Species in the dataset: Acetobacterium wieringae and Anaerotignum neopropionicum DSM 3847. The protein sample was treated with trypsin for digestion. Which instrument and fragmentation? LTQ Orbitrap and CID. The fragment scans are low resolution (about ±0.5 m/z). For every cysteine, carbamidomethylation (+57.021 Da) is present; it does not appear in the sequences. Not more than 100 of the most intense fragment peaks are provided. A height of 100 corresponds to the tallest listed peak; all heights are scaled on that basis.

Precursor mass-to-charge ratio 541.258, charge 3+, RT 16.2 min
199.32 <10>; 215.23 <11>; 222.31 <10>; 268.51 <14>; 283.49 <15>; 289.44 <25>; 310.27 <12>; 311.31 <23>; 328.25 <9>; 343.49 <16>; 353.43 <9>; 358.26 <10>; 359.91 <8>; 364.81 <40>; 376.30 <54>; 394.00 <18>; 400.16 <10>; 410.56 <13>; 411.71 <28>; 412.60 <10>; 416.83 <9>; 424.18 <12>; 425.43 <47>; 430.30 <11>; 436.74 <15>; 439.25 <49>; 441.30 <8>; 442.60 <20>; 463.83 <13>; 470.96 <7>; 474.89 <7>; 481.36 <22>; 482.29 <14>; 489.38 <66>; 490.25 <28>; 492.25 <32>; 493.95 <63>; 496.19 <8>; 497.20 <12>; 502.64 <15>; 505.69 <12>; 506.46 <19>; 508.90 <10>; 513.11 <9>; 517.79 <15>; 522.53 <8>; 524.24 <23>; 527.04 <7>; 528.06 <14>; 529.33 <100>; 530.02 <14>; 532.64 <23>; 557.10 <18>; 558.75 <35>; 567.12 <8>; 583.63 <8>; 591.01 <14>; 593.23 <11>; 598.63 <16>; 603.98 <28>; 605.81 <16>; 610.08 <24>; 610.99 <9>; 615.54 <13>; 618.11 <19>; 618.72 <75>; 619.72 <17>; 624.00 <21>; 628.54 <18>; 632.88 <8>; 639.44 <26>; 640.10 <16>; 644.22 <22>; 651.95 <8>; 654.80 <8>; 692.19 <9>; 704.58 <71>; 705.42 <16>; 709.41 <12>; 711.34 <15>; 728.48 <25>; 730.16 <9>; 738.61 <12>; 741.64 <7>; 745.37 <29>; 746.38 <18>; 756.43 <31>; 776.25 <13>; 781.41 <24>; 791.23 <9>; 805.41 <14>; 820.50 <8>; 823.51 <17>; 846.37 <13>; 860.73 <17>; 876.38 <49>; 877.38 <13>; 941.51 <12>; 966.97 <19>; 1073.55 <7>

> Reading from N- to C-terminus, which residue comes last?
Arginine, i.e. R.

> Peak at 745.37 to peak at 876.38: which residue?
The gap comes to 131.01. The residue that fits is methionine (M), residue mass 131.04.

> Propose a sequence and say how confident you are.
#1 ANKENSTMQEISNR [0.99]

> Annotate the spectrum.
222.31	b4++
289.44	y2
376.30	y3
489.38	y4
490.25	y4 isotope
493.95	b9-H2O++
624.00	b11++
654.80	y11++
745.37	b7
776.25	y13++
876.38	b8

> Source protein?
Cysteine--tRNA ligase (cysS, A0A136WD34, Anaerotignum neopropionicum), residues 80 to 93.

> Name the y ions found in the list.
y2, y3, y4, y11 and y13.